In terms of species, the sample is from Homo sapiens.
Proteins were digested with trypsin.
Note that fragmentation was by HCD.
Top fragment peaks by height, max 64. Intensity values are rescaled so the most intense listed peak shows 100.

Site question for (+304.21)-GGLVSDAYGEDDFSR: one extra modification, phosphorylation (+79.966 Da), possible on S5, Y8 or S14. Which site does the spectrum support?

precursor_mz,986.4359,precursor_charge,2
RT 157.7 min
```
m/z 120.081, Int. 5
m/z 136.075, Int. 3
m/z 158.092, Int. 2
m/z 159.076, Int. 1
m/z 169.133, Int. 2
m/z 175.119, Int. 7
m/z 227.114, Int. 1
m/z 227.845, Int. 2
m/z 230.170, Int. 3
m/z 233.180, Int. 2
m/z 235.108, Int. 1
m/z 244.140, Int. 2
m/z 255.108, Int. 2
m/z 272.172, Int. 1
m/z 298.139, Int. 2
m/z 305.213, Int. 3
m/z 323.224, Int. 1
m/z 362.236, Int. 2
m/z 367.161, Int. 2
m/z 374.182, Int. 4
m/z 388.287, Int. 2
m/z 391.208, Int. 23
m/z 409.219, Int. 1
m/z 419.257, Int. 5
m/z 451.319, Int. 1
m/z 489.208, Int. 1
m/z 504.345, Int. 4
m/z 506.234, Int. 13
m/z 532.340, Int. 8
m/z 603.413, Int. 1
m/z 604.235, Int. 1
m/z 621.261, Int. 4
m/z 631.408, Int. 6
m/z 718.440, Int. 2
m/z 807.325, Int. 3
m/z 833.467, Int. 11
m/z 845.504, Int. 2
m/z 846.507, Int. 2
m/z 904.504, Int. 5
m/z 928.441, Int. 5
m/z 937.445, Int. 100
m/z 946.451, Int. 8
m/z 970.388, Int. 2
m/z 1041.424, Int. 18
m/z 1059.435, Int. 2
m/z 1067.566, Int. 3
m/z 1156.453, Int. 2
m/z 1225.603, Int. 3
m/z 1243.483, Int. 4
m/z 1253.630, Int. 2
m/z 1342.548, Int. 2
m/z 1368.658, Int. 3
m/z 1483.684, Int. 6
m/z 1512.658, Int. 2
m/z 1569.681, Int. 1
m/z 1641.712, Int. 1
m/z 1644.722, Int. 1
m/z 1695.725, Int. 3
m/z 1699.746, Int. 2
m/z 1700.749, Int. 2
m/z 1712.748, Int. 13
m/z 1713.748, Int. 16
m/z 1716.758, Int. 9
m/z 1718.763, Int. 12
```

b8 at 1067.566, b11 at 1368.658 and b12 at 1483.684 will fit S14 but will not fit Y8. S14 accounts for b6 at 833.467, b7 at 904.504 and b12 at 1483.684, which S5 cannot do. Modified at S14: (+304.21)-GGLVSDAYGEDDFS(+79.97)R.

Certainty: 99%
Peaks accounted for: {"prec-98^2": 937.445, "y3-98": 391.208, "y9-98": 1041.424, "y4-98": 506.234, "b6": 833.467, "b3": 532.340, "y1": 175.119, "b4": 631.408, "b12": 1483.684, "imm. F": 120.081, "b7": 904.504, "b2": 419.257, "y11-98": 1243.483, "y5-98": 621.261, "a3": 504.345, "intact tag": 305.213, "imm. Y": 136.075, "b8": 1067.566, "b11": 1368.658, "y7-98": 807.325, "y1-17": 158.092, "b1": 362.236, "y12-98": 1342.548, "y2-98": 244.140, "b10": 1253.630, "y14-98": 1512.658, "y8-98": 970.388, "b5": 718.440, "y10-98": 1156.453, "int AY": 235.108, "a4": 603.413}